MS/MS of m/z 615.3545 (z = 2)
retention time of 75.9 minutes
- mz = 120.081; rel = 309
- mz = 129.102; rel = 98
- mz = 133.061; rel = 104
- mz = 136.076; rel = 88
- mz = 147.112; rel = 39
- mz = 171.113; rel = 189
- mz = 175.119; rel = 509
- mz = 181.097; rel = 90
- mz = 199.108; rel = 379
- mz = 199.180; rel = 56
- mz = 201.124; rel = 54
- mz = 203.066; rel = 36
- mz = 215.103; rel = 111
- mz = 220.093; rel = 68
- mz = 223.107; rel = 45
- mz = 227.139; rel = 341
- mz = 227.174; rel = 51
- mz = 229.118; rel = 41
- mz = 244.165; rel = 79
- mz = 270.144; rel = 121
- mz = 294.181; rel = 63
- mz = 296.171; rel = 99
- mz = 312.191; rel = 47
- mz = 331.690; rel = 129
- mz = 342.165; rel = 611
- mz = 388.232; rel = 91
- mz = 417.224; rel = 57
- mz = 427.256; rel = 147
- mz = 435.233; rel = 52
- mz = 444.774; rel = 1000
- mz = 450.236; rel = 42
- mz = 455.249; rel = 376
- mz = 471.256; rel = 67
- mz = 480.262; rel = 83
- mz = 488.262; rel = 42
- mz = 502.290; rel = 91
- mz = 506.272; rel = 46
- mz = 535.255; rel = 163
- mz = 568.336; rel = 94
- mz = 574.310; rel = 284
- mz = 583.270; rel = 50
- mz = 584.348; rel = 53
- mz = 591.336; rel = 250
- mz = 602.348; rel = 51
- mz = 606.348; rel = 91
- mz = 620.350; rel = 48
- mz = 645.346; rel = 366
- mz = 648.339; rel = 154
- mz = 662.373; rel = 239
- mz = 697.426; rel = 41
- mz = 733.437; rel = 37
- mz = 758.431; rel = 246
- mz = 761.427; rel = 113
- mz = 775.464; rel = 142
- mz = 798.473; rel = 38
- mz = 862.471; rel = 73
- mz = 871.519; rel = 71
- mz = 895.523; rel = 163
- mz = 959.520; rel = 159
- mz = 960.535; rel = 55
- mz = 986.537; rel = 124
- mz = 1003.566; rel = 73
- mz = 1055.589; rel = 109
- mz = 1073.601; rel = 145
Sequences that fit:
#1 [Formyl]-VVDLLAPYRR | fairly confident
Modifications: formylation on the N-terminus
Elemental formula: C56H92N16O15
Calculated mass: 1228.6928 Da
Precursor mass error: +1.3 ppm
Backbone bonds with an ion: 6 of 9
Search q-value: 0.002
Neutral mass: 1228.694 Da
Residues the ladder does not order: V1-V2, P7-R9
Identified fragments:
- mz = 120.081; rel = 309; label = unassigned
- mz = 129.102; rel = 98; label = unassigned
- mz = 133.061; rel = 104; label = unassigned
- mz = 136.076; rel = 88; label = Imm-Y
- mz = 147.112; rel = 39; label = unassigned
- mz = 171.113; rel = 189; label = unassigned
- mz = 175.119; rel = 509; label = y1
- mz = 181.097; rel = 90; label = unassigned
- mz = 199.108; rel = 379; label = unassigned
- mz = 199.180; rel = 56; label = int(LL-CO)
- mz = 201.124; rel = 54; label = int(DL-CO)
- mz = 203.066; rel = 36; label = unassigned
- mz = 215.103; rel = 111; label = int(VD)
- mz = 220.093; rel = 68; label = unassigned
- mz = 223.107; rel = 45; label = unassigned
- mz = 227.139; rel = 341; label = b2
- mz = 227.174; rel = 51; label = int(LL)
- mz = 229.118; rel = 41; label = int(DL)
- mz = 244.165; rel = 79; label = unassigned
- mz = 270.144; rel = 121; label = unassigned
- mz = 294.181; rel = 63; label = unassigned
- mz = 296.171; rel = 99; label = unassigned
- mz = 312.191; rel = 47; label = unassigned
- mz = 331.690; rel = 129; label = y5^2
- mz = 342.165; rel = 611; label = b3
- mz = 388.232; rel = 91; label = y6^2
- mz = 417.224; rel = 57; label = int(PYR)
- mz = 427.256; rel = 147; label = a4
- mz = 435.233; rel = 52; label = unassigned
- mz = 444.774; rel = 1000; label = y7^2
- mz = 450.236; rel = 42; label = unassigned
- mz = 455.249; rel = 376; label = b4
- mz = 471.256; rel = 67; label = unassigned
- mz = 480.262; rel = 83; label = unassigned
- mz = 488.262; rel = 42; label = int(APYR)
- mz = 502.290; rel = 91; label = y8^2
- mz = 506.272; rel = 46; label = unassigned
- mz = 535.255; rel = 163; label = unassigned
- mz = 568.336; rel = 94; label = b5
- mz = 574.310; rel = 284; label = y4-NH3
- mz = 583.270; rel = 50; label = unassigned
- mz = 584.348; rel = 53; label = unassigned
- mz = 591.336; rel = 250; label = y4
- mz = 602.348; rel = 51; label = unassigned
- mz = 606.348; rel = 91; label = precursor-H2O^2
- mz = 620.350; rel = 48; label = unassigned
- mz = 645.346; rel = 366; label = y5-NH3
- mz = 648.339; rel = 154; label = unassigned
- mz = 662.373; rel = 239; label = y5
- mz = 697.426; rel = 41; label = unassigned
- mz = 733.437; rel = 37; label = unassigned
- mz = 758.431; rel = 246; label = y6-NH3
- mz = 761.427; rel = 113; label = unassigned
- mz = 775.464; rel = 142; label = y6
- mz = 798.473; rel = 38; label = unassigned
- mz = 862.471; rel = 73; label = unassigned
- mz = 871.519; rel = 71; label = y7-NH3
- mz = 895.523; rel = 163; label = unassigned
- mz = 959.520; rel = 159; label = unassigned
- mz = 960.535; rel = 55; label = unassigned
- mz = 986.537; rel = 124; label = y8-NH3
- mz = 1003.566; rel = 73; label = y8
- mz = 1055.589; rel = 109; label = b9
- mz = 1073.601; rel = 145; label = unassigned

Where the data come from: The study surveys histone post-translational modifications across brown algae and an outgroup to trace chromatin evolution. Histones from fertile gametophytes of several species were profiled by mass spectrometry to identify modifications, alongside ChIP-seq and RNA-seq. Protein digestion was performed with trypsin. The data were collected using HCD fragmentation.